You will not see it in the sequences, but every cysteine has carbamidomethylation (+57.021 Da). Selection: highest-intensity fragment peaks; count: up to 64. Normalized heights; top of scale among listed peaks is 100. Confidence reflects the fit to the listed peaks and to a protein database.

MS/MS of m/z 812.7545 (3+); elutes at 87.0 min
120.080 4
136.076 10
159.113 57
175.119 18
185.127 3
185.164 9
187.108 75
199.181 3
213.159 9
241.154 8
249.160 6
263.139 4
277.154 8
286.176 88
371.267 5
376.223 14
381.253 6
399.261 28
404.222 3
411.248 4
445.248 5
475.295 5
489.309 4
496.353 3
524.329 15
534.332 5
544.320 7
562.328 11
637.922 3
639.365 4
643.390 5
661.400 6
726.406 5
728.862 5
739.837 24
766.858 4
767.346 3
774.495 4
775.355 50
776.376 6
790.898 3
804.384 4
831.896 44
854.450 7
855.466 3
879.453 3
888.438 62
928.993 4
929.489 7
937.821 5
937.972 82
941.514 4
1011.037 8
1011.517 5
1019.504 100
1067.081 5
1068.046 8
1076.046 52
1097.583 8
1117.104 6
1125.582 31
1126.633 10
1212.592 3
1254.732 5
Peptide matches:
1. SVVLYVILAPFDNEQSDLVHR, carrying a sodium ion in place of a proton (+21.982 Da) at an undetermined site | probable, 90%
Protein match: 26S proteasome non-ATPase regulatory subunit 12 (PSMD12, O00232) | Residues: 269-289 | Measured neutral mass: 2435.242 Da
Assignments:
mz,ion
175.12,y1
411.25,y3
524.33,y4
639.37,y5
854.45,y7
739.84,y12²⁺
775.36,y13²⁺
831.90,y14²⁺
888.44,y15²⁺
937.97,y16²⁺
1019.50,y17²⁺
1076.05,y18²⁺
1125.58,y19²⁺
187.11,b2
286.18,b3
399.26,b4
562.33,b5
661.40,b6
381.25,b4-H2O
544.32,b5-H2O
159.11,a2
371.27,a4
534.33,a5
185.13,int(LA)
185.16,int(VL-CO)
213.16,int(VL)
249.16,int(LY-CO)
263.14,int(YV)
277.15,int(LY)
376.22,int(VLY)
475.30,int(VVLY)
489.31,int(LYVI)
120.08,imm(F)
136.08,imm(Y)
855.47,y7 M+1

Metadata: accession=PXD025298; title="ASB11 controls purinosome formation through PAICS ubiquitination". The sample material stems from Homo sapiens. Experimental condition: material: kidney cells; treatment: proteasome inhibitor MG132; dose: 1 mM; time: 16 hours; medium: SILAC DMEM with 10% dialyzed fetal bovine serum; extract: K-ε-GG ubiquitin remnant peptide enrichment; method: SILAC (heavy Arg10/Lys6 vs light), Orbitrap Elite; silac mix: ASB11 overexpression (heavy) vs empty vector (light). Proteins were proteolysed with trypsin. The spectra were recorded with HCD fragmentation.